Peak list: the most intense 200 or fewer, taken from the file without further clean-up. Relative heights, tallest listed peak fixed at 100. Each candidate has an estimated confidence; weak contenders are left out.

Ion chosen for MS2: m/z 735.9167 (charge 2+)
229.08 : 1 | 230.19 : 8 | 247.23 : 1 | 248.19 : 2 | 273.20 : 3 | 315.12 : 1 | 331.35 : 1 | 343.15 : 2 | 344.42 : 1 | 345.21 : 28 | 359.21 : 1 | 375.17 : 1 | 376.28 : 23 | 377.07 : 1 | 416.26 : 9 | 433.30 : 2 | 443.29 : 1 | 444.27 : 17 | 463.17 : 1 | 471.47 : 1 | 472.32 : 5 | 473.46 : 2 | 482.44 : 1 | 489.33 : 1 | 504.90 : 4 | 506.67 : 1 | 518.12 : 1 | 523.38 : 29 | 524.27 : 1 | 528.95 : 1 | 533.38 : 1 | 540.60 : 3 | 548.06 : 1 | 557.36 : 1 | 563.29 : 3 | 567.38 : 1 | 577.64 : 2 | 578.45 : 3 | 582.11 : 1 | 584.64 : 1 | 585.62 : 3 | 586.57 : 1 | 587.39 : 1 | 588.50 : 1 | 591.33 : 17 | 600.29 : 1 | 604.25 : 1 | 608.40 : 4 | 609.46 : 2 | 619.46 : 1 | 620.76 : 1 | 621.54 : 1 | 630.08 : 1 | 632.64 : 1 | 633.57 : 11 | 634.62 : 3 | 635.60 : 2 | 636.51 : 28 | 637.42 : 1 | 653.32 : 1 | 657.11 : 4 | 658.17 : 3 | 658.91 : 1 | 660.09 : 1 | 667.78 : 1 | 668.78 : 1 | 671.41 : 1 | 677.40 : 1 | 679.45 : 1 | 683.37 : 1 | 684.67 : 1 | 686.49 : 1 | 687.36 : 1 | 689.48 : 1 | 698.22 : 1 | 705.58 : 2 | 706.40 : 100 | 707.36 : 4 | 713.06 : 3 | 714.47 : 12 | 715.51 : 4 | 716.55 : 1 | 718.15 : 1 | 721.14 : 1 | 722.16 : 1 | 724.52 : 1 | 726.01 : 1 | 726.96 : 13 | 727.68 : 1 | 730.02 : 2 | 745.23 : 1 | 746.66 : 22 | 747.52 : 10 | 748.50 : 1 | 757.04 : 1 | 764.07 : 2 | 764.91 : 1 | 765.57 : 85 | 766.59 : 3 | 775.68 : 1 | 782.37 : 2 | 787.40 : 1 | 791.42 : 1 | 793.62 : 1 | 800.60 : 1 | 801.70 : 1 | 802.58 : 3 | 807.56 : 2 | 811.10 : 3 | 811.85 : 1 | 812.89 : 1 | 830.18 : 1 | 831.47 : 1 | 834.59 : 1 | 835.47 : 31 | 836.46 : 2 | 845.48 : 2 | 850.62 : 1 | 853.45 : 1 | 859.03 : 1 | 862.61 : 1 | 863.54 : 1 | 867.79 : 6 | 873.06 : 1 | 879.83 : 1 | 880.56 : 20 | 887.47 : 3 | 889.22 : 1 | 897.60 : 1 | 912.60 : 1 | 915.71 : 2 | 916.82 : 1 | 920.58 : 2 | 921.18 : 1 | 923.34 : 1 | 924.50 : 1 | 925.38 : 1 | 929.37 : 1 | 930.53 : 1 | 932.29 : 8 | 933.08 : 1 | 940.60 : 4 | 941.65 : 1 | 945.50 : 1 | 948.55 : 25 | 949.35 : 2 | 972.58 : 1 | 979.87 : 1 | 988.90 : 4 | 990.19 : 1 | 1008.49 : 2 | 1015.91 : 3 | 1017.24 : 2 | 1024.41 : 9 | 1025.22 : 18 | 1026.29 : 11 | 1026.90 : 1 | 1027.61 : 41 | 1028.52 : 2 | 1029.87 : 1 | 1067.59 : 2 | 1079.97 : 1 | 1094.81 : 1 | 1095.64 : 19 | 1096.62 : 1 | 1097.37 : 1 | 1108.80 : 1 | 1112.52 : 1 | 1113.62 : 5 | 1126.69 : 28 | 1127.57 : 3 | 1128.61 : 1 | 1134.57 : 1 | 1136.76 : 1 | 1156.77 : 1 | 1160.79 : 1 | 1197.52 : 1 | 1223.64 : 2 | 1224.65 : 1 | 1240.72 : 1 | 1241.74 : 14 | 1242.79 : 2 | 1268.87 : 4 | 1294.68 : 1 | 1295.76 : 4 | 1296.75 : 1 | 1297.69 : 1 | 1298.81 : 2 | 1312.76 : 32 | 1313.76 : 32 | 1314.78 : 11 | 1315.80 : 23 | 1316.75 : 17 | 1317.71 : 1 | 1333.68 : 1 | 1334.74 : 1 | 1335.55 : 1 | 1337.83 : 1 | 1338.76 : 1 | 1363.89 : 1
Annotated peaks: b1+ (345.21), y1+ (376.28), a2+ (416.26), b2+ (444.27), y2+ (523.38), y2+ isotope (524.27), b3+ (591.33), y3+ (636.51), y3+ isotope (637.42), b4+ (706.40), b4+ isotope (707.36), precursor-H2O++ (726.96), y4+ (765.57), y4+ isotope (766.59), b5+ (835.47), b5+ isotope (836.46), y5+ (880.56), a6+ (920.58), b6+ (948.55), b6+ isotope (949.35), y6+ (1027.61), y6+ isotope (1028.52), a7+ (1067.59), b7+ (1095.64), b7+ isotope (1096.62), y7+ (1126.69), y7+ isotope (1127.57)
Proposed peptides: {"(+229.16)-DVFDELFK(+229.16)": "99%"}
PTMs: a TMT 6/10/11-plex tag on the N-terminus and a TMT 6/10/11-plex tag on K8; Formula: C64[13C]8H109N11[15N]2O19; Error: +1.1 ppm; Bonds covered: 7 of 7; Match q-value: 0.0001

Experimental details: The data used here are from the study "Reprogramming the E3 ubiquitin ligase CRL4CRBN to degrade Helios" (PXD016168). Sample origin: Homo sapiens. Sample conditions: run type: fraction series; strain: Jurkat; material: cells; health: T-cell acute lymphoblastic leukemia cell line; time: 4 hours; tmt channels: vehicle (DMSO) x3, ALV1 1 µM, ALV2 1 µM; fraction: 8. Cleaved with trypsin. Mass spectrometer Orbitrap Fusion Lumos, fragmentation CID. The fragment scans are low resolution (about ±0.5 m/z).